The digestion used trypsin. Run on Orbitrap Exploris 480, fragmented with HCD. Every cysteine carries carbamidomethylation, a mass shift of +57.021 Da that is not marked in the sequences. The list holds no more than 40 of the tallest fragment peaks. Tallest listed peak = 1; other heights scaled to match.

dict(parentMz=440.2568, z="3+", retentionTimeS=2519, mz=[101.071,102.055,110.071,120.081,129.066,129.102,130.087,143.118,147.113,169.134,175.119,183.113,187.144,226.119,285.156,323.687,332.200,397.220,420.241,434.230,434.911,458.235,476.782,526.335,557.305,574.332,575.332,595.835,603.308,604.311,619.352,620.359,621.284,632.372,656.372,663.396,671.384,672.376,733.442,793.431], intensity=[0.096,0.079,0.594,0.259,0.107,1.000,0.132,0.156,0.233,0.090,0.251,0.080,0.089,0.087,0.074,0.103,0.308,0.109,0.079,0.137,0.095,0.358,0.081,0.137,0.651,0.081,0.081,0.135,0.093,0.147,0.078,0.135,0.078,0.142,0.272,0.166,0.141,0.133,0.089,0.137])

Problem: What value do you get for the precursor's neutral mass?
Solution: In daltons, 1317.749, from (m/z − 1.00728) × 3.

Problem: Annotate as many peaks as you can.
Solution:
| m/z | ion |
|---|---|
| 175.119 | y1+ |
| 458.235 | y4+ |
| 557.305 | y5+ |
| 656.372 | y6+ |
| 793.431 | y7+ |
| 397.220 | y7++ |
| 595.835 | y11++ |
| 526.335 | b5+ |
| 663.396 | b6+ |
| 332.200 | b6++ |
| 226.119 | b2-NH3+ |
| 323.687 | b6-NH3++ |
| 285.156 | int. NGI |
| 102.055 | imm E |
| 110.071 | imm H |

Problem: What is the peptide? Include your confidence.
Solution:
1. KNGIIHVVGPER (confidence 99%)